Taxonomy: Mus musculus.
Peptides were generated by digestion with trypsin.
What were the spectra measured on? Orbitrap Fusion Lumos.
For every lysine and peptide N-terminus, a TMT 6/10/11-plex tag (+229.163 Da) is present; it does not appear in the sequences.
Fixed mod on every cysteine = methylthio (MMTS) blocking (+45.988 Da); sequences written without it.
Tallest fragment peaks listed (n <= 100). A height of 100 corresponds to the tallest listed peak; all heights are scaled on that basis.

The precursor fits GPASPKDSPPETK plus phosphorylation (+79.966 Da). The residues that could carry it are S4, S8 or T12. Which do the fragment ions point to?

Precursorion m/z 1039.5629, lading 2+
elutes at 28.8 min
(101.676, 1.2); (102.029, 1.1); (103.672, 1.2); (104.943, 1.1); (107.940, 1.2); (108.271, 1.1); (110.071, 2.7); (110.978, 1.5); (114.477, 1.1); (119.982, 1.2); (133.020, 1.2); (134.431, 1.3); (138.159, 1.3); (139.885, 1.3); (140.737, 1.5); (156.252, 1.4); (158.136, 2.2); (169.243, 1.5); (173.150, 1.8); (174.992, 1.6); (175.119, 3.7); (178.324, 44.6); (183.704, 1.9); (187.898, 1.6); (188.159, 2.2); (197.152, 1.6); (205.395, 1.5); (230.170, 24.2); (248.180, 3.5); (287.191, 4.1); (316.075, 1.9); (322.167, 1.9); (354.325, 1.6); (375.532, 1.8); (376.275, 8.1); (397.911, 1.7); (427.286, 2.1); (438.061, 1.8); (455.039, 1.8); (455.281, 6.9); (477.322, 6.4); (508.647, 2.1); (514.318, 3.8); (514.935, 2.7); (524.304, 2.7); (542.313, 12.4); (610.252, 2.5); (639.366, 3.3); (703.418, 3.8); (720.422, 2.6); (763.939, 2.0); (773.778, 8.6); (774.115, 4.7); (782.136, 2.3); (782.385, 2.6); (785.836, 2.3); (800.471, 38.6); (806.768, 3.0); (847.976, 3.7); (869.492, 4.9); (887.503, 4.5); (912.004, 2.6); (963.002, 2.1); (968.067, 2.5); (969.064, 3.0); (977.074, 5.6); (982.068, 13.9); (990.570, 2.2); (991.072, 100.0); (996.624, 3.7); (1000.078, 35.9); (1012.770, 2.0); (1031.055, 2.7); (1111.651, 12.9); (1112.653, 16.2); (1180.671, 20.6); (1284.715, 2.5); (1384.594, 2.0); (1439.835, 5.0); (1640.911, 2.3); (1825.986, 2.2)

Modification at S8 explains b4 at 542.313, b6 at 996.624 and b7 at 1111.651; modification at S4 does not. Fits S8, not T12: y2 at 477.322, y4 at 703.418 and y5 at 800.471. The modification is located at S8, i.e. GPASPKDS(+79.97)PPETK.

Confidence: high, 99%
Explained peaks:
| m/z | ion |
|---|---|
| 230.170 | tag ion |
| 287.191 | b1 |
| 376.275 | y1 |
| 427.286 | a3 |
| 455.281 | b3 |
| 477.322 | y2 |
| 514.318 | a4 |
| 524.304 | b4-H2O |
| 542.313 | b4 |
| 639.366 | b5 |
| 703.418 | y4 |
| 800.471 | y5 |
| 869.492 | y6-H3PO4 |
| 990.570 | precursor-H3PO4²⁺ |
| 996.624 | b6 |
| 1031.055 | precursor-NH3²⁺ |
| 1111.651 | b7 |
| 1112.653 | b7+i |
| 1180.671 | b8-H3PO4 |